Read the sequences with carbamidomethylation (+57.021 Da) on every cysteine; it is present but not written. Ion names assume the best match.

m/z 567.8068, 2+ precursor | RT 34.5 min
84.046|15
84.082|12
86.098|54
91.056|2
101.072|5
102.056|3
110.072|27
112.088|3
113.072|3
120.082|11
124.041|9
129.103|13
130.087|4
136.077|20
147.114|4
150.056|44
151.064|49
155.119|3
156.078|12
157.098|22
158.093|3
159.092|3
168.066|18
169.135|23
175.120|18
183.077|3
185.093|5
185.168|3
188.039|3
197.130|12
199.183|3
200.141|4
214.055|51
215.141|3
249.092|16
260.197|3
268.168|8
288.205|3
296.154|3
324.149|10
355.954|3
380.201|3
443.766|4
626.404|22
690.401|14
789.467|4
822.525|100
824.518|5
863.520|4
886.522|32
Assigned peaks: 86.098 [L/I immonium], 112.088 [R-NH3 immonium], 158.093 [y1-NH3], 175.120 [y1], 185.093 [b2-CH4SO], 249.092 [b2], 268.168 [int PVA], 288.205 [y2], 443.766 [y8++], 626.404 [y6-CH4SO], 690.401 [y6], 789.467 [y7], 822.525 [y8-CH4SO], 886.522 [y8]
Likeliest peptide: TM[+15.9949]PVAM[+15.9949]ALLR
Match confidence: 99%
Modifications: oxidation on M2 and oxidation on M6
Formula: C48H87N13O14S2
Monoisotopic mass: 1133.5937 Da
Share of listed intensity explained: 41%
From protein: Transcription initiation factor TFIID subunit 2 (TAF2, Q6P1X5)
Location: 752-761
Neutral mass: 1133.599 Da
Stretches of unproven order: T1-M2, A5-L8

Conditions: The analysed material came from Homo sapiens. Sample conditions: strain: Flp-In T-REx HEK293; material: cell lysate; genotype: stable expression of EGFP-CALCOCO1; treatment: bait: EGFP-CALCOCO1; extract: GFP immunoprecipitate. The digest was prepared with trypsin. The peptide ions were fragmented by HCD; the mass spectrometer was Q Exactive.